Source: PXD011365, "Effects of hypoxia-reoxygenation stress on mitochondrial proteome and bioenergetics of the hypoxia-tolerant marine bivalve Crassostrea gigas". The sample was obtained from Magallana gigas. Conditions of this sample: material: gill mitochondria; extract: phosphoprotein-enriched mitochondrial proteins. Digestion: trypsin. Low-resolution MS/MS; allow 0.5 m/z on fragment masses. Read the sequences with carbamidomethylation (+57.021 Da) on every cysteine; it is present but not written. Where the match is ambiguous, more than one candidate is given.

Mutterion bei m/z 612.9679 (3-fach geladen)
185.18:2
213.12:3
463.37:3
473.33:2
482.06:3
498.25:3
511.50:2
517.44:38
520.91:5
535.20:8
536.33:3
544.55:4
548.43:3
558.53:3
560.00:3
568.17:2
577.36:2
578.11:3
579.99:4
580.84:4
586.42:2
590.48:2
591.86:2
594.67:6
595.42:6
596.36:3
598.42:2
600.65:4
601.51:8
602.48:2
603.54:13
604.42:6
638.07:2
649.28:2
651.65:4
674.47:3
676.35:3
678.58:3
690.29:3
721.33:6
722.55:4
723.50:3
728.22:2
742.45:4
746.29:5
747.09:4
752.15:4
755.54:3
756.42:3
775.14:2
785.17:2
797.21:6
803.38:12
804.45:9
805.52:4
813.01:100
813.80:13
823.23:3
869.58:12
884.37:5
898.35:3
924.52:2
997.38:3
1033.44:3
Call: VINNDHFLYWGETTK 99%
Elemental formula: C85H121N21O25
Calculated mass: 1835.8842 Da
Precursor mass error: -1.3 ppm
Explained intensity: 36%
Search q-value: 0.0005
Protein match: Rho GTPase-activating protein 5 (CGI_10028030, K1S493)
Location: 63-77
Species: Magallana gigas
Residues whose order the peaks leave open: N3-F7, G11-K15
Assignments: 185.18 = a2 | 213.12 = b2 | 535.20 = y5 | 536.33 = y5 iso1 | 721.33 = y6 | 813.01 = y13^2+ | 869.58 = y14^2+ | 884.37 = y7 | 997.38 = y8